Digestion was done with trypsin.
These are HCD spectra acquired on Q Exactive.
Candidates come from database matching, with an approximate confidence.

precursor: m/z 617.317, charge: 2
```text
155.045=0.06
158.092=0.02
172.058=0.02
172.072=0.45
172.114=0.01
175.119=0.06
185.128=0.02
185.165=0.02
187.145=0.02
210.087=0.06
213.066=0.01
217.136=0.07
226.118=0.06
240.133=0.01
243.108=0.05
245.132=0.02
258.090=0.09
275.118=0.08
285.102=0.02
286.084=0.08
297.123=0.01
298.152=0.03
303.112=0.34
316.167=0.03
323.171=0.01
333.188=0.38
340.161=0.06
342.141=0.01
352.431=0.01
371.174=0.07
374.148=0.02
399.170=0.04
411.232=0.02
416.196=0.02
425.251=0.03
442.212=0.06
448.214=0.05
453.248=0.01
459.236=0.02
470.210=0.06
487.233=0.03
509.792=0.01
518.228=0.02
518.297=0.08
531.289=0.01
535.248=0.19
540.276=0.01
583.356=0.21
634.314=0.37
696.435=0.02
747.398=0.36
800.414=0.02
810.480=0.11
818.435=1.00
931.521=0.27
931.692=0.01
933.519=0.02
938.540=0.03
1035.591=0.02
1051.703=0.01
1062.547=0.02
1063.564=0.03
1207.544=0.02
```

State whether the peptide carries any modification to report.
None.

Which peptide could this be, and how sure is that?
GNMIAIVSDGTR
Probability: 99%

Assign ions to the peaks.
818.435	y8
172.072	b2
333.188	y3
634.314	y6
747.398	y7
303.112	b3
931.521	y9
535.248	y5
275.118	a3
286.084	b3-NH3
217.136	internal-MI-CO
155.045	b2-NH3
470.210	b5-NH3
175.119	y1
448.214	y4
399.170	b4-NH3
487.233	b5
316.167	internal-MIA
158.092	y1-NH3
285.102	b3-H2O
245.132	internal-MI
459.236	a5
416.196	b4
185.128	internal-IA

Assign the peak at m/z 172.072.
The peak at m/z 172.072 is the ion b2, which here means the first 2 residues (GN), charge 1+.

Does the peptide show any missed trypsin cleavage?
Missed cleavages: none.

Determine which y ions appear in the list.
y1, y3, y4, y5, y6, y7, y8 and y9.